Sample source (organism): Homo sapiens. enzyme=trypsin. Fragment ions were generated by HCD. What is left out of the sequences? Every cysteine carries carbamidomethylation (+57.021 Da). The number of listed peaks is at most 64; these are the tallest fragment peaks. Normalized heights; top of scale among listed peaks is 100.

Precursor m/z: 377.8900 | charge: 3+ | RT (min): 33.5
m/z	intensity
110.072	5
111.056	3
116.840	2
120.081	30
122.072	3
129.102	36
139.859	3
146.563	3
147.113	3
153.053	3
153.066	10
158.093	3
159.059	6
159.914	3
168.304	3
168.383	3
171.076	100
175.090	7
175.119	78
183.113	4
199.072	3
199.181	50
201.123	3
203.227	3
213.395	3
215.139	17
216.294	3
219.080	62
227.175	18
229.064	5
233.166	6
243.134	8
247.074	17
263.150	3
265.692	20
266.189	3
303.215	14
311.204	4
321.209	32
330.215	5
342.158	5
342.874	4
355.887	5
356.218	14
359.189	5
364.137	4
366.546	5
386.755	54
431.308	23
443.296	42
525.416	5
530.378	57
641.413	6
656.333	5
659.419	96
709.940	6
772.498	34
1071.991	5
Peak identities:
175.119 y1
303.215 y2
431.308 y3
530.378 y4
265.692 y4^2
659.419 y5
330.215 y5^2
772.498 y6
386.755 y6^2
443.296 y7^2
247.074 b2
158.093 y1-NH3
641.413 y5-H2O
321.209 y5-H2O^2
229.064 b2-H2O
219.080 a2
199.181 LL-CO internal
215.139 LE-CO internal
227.175 LL internal
243.134 LE internal
356.218 LLE internal
Suggested sequence: DMLLEVKKR - high
Theoretical neutral mass: 1130.6482 Da
Matched intensity: 68%
Source protein: Hexokinase-1 (HK1, P19367)
Species: Homo sapiens
Observed mass: 1130.648 Da
Order not fixed by the main ion series: D1-M2